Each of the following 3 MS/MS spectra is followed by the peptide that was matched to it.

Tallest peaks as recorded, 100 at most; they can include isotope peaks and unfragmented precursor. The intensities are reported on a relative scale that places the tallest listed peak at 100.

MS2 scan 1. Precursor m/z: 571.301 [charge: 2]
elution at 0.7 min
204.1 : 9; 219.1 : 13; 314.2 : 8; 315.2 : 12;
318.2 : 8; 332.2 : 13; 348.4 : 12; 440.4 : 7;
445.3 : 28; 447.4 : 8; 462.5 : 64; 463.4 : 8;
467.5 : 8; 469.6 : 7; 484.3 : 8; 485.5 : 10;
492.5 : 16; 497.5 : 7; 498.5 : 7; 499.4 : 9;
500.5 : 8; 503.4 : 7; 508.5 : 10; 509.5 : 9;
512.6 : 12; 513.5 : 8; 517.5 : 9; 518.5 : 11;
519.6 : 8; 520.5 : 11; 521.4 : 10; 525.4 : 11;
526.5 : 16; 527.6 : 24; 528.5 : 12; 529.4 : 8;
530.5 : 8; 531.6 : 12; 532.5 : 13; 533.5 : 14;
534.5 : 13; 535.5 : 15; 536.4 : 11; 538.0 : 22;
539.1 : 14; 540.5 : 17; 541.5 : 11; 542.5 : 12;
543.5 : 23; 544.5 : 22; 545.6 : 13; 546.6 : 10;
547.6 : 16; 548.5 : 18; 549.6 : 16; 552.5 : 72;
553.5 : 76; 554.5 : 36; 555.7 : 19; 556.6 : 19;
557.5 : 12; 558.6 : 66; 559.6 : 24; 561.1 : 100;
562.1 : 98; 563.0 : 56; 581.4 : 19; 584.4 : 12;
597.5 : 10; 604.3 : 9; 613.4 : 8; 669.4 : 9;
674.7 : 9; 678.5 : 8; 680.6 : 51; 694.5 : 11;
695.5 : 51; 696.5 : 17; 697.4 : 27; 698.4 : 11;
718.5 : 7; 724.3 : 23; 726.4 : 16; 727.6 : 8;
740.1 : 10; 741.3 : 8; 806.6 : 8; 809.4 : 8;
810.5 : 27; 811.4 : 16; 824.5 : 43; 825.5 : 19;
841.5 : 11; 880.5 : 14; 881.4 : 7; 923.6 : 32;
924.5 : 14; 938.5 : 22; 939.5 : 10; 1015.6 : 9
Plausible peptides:
1) SMVEHLIQGK 99%
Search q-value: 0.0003
Fragment assignments:
| m/z | ion |
|---|---|
| 204.1 | y_2+ |
| 219.1 | b_2+ |
| 314.2 | y_3-H2O+ |
| 315.2 | y_3-NH3+ |
| 318.2 | b_3+ |
| 332.2 | y_3+ |
| 348.4 | y_6++ |
| 445.3 | y_4+ |
| 447.4 | b_4+ |
| 462.5 | y_8++ |
| 558.6 | y_5+ |
| 559.6 | y_5+ M+1 |
| 584.4 | b_5+ |
| 678.5 | y_6-NH3+ |
| 695.5 | y_6+ |
| 696.5 | y_6+ M+1 |
| 697.4 | b_6+ |
| 698.4 | b_6+ M+1 |
| 806.6 | y_7-H2O+ |
| 810.5 | b_7+ |
| 811.4 | b_7+ M+1 |
| 824.5 | y_7+ |
| 825.5 | y_7+ M+1 |
| 923.6 | y_8+ |
| 924.5 | y_8+ M+1 |
| 938.5 | b_8+ |
| 939.5 | b_8+ M+1 |

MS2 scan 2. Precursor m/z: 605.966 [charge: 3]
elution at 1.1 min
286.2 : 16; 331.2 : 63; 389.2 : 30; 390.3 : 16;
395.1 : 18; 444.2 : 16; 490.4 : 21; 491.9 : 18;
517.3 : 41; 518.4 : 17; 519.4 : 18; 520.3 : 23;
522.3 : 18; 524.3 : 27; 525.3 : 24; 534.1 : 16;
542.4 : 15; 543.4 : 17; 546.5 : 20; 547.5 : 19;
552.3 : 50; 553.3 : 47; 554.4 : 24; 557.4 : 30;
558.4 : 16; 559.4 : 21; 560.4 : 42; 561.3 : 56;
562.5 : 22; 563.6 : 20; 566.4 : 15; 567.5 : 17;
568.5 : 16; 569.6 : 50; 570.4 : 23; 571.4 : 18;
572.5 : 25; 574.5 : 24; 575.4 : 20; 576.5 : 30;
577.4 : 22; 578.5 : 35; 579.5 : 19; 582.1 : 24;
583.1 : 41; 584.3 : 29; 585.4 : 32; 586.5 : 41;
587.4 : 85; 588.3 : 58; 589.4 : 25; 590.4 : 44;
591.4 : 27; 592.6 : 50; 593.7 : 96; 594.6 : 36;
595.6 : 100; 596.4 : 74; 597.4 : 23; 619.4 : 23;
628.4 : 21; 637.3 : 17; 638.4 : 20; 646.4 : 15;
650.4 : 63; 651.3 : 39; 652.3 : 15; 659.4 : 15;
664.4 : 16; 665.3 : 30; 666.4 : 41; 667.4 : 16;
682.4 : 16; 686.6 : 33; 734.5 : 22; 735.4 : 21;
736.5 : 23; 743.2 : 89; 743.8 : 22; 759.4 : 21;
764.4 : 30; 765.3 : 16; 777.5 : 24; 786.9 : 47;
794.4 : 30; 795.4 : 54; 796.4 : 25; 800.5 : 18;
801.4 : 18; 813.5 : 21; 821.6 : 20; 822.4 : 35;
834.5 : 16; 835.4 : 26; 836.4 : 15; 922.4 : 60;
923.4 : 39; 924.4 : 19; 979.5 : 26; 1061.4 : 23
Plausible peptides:
1) TASTGVFLGC[Carbamidomethyl]SGYALSPK 90%
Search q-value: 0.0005
Fragment assignments:
| m/z | ion |
|---|---|
| 331.2 | y_3+ |
| 444.2 | y_4+ |
| 491.9 | y_9++ |
| 517.3 | b_6+ |
| 518.4 | b_6+ M+1 |
| 520.3 | y_10++ |
| 650.4 | y_12++ |
| 664.4 | b_7+ |
| 686.6 | b_14++ |
| 743.2 | b_15++ |
| 759.4 | b_8-H2O+ |
| 777.5 | b_8+ |
| 786.9 | b_16++ |
| 822.4 | y_8+ |
| 834.5 | b_9+ |
| 835.4 | b_17++ |

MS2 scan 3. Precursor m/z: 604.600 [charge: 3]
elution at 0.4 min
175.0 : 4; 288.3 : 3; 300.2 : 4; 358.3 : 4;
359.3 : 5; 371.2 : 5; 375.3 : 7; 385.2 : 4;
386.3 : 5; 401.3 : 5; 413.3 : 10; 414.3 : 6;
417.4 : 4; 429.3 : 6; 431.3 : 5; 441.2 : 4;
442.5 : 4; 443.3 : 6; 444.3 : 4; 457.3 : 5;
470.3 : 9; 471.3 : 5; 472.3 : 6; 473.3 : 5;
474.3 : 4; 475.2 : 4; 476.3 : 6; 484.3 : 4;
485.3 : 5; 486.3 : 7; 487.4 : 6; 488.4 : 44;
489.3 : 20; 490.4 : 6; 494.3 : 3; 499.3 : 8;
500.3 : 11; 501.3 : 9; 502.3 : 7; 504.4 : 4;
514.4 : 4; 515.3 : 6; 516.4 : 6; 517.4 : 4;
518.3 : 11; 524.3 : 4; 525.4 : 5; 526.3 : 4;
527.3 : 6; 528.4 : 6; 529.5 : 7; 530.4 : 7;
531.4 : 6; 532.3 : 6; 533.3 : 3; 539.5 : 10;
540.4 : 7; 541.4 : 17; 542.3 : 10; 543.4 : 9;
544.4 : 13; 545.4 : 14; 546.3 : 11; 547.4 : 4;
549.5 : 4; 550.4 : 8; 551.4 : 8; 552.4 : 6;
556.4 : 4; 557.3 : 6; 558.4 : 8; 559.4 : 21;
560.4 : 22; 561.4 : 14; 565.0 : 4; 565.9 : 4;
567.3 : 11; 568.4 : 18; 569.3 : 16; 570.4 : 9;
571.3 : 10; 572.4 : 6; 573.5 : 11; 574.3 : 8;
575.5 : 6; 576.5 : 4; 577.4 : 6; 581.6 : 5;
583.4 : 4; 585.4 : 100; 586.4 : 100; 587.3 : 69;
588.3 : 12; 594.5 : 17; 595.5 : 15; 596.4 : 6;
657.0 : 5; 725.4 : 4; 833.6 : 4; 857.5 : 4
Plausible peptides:
1) LRDNPEC[Carbamidomethyl]ADQEHEAK 85%
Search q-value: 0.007
Fragment assignments:
| m/z | ion |
|---|---|
| 385.2 | b_3+ |
| 484.3 | y_4+ |
| 499.3 | b_4+ |
| 544.4 | y_9++ |
| 568.4 | a_5+ |
| 725.4 | b_6+ |

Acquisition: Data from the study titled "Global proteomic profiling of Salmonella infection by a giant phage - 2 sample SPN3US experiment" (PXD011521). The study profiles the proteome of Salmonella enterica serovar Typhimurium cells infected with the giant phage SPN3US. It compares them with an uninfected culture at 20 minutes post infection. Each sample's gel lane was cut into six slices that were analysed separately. Cells pelleted and boiled in SDS buffer; SDS-PAGE with six gel slices per lane; TCEP reduction, iodoacetamide alkylation, trypsin digestion; label-free HPLC-ESI-MS/MS on an LTQ Orbitrap Velos Pro. Proteins were proteolysed with trypsin. Which instrument? LTQ Orbitrap Velos. The fragment scans are low resolution (about ±0.5 m/z).